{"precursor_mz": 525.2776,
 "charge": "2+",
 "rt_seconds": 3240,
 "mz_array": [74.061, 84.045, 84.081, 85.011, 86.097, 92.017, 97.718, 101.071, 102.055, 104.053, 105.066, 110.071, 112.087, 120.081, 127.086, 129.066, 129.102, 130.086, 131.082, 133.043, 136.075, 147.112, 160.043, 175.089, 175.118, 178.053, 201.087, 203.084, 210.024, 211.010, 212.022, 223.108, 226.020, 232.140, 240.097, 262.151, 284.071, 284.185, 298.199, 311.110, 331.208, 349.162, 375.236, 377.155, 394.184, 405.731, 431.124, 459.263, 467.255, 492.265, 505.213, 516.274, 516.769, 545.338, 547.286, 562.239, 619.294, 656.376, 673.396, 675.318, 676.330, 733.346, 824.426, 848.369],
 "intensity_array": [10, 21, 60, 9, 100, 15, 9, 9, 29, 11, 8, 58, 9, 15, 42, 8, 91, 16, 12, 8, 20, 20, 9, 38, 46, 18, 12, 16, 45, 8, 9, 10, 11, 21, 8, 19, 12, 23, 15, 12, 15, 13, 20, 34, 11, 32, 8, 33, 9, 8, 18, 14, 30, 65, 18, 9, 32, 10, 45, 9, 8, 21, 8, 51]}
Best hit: (pyro)-QQHQGILSR [99%]
PTMs: cyclisation to pyroglutamate on the N-terminus
Bond coverage: 7 of 8
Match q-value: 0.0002
Neutral mass: 1048.541 Da
Explained peaks: a_1 (84.045); immonium L/I (86.097); immonium Q (101.071); immonium H (110.071); immonium R-NH3 (112.087); y_1 (175.118); b_2 (240.097); y_2 (262.151); a_3 (349.162); y_3 (375.236); b_3 (377.155); int(QHQ) (394.184); y_7^2 (405.731); b_4 (505.213); prec-H2O^2 (516.274); y_5 (545.338); b_5 (562.239); y_6-NH3 (656.376); y_6 (673.396); b_6 (675.318)

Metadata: The study's record names Homo sapiens and Mus musculus. The proteins had been digested by trypsin. Spectrometer: Q Exactive.